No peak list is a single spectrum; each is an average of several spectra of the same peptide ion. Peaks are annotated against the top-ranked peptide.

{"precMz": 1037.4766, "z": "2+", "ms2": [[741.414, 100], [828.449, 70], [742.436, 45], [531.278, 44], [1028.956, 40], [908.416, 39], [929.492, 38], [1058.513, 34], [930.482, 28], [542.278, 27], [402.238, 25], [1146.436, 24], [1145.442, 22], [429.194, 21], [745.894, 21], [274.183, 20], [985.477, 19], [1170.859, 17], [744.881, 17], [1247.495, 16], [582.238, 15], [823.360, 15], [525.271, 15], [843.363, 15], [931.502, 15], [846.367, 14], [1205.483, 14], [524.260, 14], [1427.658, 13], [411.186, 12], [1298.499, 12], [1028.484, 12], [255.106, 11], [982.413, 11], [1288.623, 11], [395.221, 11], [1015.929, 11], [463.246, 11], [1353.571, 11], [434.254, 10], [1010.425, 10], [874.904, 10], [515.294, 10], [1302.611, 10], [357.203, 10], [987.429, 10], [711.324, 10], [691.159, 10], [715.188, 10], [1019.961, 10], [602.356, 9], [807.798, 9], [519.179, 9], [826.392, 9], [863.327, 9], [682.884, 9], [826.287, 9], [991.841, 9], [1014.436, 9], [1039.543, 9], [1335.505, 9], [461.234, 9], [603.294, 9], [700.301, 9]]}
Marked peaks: y2 (274.183); y3 (402.238); y4 (531.278); y6 (741.414); y7 (828.449); y8 (929.492); y9 (1058.513); y11 (1302.611); y14^2 (823.360); y16^2 (908.416); b4 (429.194); b5 (542.278); b10 (1145.442); y12-H2O^2 (700.301); b4-H2O (411.186); b5-H2O (524.260); parent-H2O^2 (1028.484); parent-NH3^2 (1028.956); y8 M+1 (930.482); b10 M+1 (1146.436)
Call: EEGILDDDEETSPIEQVR
Probability: 0.99
Close rivals: none
Modified residues: none
Molecular formula: C85H136N22O38
Calculated mass: 2072.9386 Da
Intensity explained: 53%
Bonds covered: 11 of 17

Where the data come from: The sample derives from Zea mays. Ions fragmented via CID.